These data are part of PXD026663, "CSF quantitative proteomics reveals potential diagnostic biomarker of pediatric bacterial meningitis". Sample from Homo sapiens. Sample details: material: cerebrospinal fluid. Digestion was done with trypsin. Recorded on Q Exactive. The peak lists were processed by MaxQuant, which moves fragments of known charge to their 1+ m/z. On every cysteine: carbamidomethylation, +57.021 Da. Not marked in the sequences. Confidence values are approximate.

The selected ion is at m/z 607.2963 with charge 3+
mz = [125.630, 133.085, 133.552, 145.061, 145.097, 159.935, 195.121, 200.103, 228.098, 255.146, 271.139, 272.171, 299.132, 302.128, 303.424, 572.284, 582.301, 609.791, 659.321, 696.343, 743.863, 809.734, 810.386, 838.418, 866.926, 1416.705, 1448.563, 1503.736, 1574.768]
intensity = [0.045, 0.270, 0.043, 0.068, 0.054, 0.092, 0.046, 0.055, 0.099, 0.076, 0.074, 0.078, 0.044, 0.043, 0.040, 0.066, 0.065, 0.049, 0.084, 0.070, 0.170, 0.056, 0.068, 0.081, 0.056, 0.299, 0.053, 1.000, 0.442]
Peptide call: SGTKKSDFHSQM[Dioxidation]AVHK
Estimated probability: 0.30
Other candidates: another sequence or form [0.70]
Measured neutral mass: 1818.867 Da
What each peak is: y13 1574.768, y14 2+ 838.418, y15 2+ 866.926, b2 145.061, b3-H2O 228.098